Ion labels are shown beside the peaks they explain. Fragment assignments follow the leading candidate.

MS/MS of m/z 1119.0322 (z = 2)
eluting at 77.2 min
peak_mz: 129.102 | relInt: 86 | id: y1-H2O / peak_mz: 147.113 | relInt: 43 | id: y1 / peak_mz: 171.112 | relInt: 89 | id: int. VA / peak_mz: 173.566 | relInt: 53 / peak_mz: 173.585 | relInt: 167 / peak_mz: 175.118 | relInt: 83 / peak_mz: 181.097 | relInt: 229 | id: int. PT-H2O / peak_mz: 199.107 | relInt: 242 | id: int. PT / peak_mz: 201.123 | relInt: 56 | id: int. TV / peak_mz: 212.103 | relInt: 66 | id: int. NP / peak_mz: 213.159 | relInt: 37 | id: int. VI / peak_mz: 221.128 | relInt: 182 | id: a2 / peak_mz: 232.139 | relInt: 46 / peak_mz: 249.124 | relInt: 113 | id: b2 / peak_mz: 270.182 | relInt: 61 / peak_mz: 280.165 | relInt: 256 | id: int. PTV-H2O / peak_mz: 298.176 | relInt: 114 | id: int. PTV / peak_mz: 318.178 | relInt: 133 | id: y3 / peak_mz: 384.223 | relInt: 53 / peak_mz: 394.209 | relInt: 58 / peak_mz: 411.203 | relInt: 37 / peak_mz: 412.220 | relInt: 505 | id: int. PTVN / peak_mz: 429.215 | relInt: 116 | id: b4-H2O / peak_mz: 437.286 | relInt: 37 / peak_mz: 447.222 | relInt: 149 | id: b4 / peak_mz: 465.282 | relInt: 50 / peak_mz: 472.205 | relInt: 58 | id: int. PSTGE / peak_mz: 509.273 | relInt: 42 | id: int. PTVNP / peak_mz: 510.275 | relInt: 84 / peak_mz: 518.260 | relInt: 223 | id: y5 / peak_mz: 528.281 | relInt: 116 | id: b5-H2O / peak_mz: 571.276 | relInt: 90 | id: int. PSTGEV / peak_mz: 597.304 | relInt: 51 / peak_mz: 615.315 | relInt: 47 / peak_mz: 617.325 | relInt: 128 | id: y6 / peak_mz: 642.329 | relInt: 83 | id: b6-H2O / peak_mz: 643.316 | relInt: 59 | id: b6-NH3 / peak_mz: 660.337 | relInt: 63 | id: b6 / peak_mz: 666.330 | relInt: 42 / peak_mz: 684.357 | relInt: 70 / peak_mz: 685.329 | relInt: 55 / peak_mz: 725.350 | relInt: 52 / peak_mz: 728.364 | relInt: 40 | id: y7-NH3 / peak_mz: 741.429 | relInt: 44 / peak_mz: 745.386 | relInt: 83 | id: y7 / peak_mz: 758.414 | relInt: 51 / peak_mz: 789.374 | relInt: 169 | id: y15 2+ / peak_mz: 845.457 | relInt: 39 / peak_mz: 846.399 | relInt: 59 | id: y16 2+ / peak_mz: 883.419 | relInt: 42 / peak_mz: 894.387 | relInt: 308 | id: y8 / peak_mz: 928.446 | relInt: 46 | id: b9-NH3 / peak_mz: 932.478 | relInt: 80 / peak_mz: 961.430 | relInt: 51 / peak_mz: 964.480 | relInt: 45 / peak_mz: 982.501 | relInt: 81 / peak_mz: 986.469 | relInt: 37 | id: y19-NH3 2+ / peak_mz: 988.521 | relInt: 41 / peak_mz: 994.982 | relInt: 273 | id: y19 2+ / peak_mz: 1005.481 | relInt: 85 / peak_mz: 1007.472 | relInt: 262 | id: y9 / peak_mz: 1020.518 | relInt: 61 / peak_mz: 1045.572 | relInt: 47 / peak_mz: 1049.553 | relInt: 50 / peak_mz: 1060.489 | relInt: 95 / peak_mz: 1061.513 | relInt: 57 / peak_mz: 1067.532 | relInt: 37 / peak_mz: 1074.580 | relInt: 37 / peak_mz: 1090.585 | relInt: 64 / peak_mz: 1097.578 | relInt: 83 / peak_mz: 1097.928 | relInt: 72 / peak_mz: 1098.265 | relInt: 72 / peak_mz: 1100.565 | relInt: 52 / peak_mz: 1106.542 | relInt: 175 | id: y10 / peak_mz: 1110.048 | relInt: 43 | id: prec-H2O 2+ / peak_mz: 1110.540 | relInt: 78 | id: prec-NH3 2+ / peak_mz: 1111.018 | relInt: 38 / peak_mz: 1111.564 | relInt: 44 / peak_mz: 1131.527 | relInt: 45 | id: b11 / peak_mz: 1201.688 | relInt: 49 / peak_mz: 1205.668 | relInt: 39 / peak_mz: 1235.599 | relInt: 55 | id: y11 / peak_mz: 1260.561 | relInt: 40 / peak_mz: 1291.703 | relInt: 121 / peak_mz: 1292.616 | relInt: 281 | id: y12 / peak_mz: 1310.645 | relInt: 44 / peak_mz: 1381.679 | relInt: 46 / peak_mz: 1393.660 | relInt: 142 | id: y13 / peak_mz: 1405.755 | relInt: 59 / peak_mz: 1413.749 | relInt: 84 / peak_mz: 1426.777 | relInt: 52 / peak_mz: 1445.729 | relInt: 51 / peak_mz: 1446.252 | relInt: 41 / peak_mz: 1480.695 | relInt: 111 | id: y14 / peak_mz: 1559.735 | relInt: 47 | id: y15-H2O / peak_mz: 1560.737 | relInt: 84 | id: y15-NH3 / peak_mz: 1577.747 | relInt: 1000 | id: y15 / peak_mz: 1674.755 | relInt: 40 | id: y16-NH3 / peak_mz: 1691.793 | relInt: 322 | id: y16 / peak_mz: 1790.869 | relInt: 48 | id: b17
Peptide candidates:
  TFPTVNPSTGEVIC(+45.99)QVAEGNK - 0.99
Mods: methylthio (MMTS) blocking on C14 | Calculated monoisotopic mass: 2236.0504 Da | Mass error: -0.2 ppm | Matched intensity: 70% | Bond coverage: 17 of 20 | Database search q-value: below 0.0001 | From protein: Aldehyde dehydrogenase, mitochondrial (Aldh2, P47738) | Location: 55-75

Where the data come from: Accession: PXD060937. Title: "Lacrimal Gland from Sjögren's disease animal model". This one is from Mus musculus. Sample details: material: lacrimal gland; strain: NOR/LtJ (NOD-derived); health: Sjögren's disease model (dry eye); time: 38 weeks of age; extract: urea lysate, S-Trap tryptic digest. Enzyme: trypsin. Tandem mass spectra were obtained on Orbitrap Fusion ETD by means of HCD fragmentation.